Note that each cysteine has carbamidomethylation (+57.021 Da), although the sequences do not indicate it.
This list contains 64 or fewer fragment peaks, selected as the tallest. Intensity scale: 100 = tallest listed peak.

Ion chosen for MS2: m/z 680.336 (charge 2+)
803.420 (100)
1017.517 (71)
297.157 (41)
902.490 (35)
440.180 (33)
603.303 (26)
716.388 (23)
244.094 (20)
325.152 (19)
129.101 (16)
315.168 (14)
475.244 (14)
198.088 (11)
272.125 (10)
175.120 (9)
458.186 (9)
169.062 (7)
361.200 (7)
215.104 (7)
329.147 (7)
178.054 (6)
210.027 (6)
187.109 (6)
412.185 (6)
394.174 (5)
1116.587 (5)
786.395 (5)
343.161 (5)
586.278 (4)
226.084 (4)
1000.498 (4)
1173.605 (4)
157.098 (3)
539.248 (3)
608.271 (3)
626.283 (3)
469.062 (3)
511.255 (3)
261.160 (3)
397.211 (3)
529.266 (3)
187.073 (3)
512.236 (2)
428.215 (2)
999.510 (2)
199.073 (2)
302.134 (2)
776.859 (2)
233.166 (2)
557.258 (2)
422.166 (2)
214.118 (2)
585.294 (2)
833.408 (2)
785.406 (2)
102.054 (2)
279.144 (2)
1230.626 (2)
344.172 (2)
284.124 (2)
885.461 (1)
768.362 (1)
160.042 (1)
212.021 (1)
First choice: EGGVDVSIQNWR (confident)
Modifications: none
Formula: C58H90N18O20
Share of listed intensity explained: 82%
Bond coverage: 11 of 11
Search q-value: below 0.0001
What each peak is:
803.420 (100) <y6>
1017.517 (71) <y8>
297.157 (41) <unassigned>
902.490 (35) <y7>
440.180 (33) <b5-H2O>
603.303 (26) <y4>
716.388 (23) <y5>
244.094 (20) <b3>
325.152 (19) <b4-H2O>
129.101 (16) <int GV-CO>
315.168 (14) <a4>
475.244 (14) <y3>
198.088 (11) <unassigned>
272.125 (10) <int GVD>
175.120 (9) <y1>
458.186 (9) <b5>
169.062 (7) <b2-H2O>
361.200 (7) <y2>
215.104 (7) <int VD>
329.147 (7) <int GGVD>
178.054 (6) <unassigned>
210.027 (6) <unassigned>
187.109 (6) <int VS>
412.185 (6) <unassigned>
394.174 (5) <unassigned>
1116.587 (5) <y9>
786.395 (5) <y6-NH3>
343.161 (5) <b4>
586.278 (4) <y4-NH3>
226.084 (4) <b3-H2O>
1000.498 (4) <y8-NH3>
1173.605 (4) <y10>
157.098 (3) <int GV>
539.248 (3) <b6-H2O>
608.271 (3) <unassigned>
626.283 (3) <b7-H2O>
469.062 (3) <unassigned>
511.255 (3) <unassigned>
261.160 (3) <unassigned>
397.211 (3) <unassigned>
529.266 (3) <a6>
187.073 (3) <b2>
512.236 (2) <unassigned>
428.215 (2) <unassigned>
999.510 (2) <y8-H2O>
199.073 (2) <unassigned>
302.134 (2) <int DVS>
776.859 (2) <unassigned>
233.166 (2) <unassigned>
557.258 (2) <b6>
422.166 (2) <unassigned>
214.118 (2) <int GGV>
585.294 (2) <y4-H2O>
833.408 (2) <unassigned>
785.406 (2) <y6-H2O>
102.054 (2) <a1>
279.144 (2) <unassigned>
1230.626 (2) <y11>
344.172 (2) <y2-NH3>
284.124 (2) <int DVS-H2O>
885.461 (1) <y7-NH3>
768.362 (1) <unassigned>
160.042 (1) <unassigned>
212.021 (1) <unassigned>

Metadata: Proteins were subjected to digestion with trypsin. Note that the instrument was Q Exactive.